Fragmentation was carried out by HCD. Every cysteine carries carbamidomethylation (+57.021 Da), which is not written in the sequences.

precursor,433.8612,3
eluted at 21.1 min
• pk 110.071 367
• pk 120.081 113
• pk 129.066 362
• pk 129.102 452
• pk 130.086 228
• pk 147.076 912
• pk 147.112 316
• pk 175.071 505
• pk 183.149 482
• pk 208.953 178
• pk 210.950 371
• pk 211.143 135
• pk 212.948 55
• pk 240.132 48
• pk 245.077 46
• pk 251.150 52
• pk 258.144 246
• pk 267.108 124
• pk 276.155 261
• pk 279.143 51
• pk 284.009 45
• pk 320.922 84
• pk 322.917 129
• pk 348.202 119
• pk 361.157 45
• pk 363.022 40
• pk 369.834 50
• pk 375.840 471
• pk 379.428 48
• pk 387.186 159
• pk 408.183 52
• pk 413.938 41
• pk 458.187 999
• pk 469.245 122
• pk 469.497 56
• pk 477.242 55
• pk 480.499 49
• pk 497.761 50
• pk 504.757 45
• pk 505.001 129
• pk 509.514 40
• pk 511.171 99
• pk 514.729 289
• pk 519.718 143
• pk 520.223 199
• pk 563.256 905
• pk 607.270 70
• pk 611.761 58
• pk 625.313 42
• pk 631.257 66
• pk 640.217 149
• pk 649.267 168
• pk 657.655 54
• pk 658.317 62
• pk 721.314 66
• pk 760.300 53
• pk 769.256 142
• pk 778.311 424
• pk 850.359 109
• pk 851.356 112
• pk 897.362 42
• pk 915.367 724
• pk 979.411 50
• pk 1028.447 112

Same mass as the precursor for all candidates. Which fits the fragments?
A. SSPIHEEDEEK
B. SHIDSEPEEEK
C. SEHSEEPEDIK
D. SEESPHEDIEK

A, which is SSPIHEEDEEK. Matched ions (b and y): 11 for A, 2 for B, 1 for C and 2 for D.

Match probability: 0.99
Fragment matches: y1 at 147.112, y2 at 276.155, y4 at 520.223, y5 at 649.267, y6 at 778.311, y7 at 915.367, y7(2+) at 458.187, y8 at 1028.447, y8(2+) at 514.729, y9(2+) at 563.256, y9(3+) at 375.840, b2 at 175.071, y1-H2O at 129.102, y1-NH3 at 130.086, y2-H2O at 258.144, y3-H2O at 387.186, y5-H2O at 631.257, y6-H2O at 760.300, y7-H2O at 897.362, a2 at 147.076, int PI-CO at 183.149, int PI at 211.143, int ED at 245.077, int IH at 251.150, int HE at 267.108, int PIH at 348.202, int PIHE at 477.242, int PIHEED at 721.314, H immonium at 110.071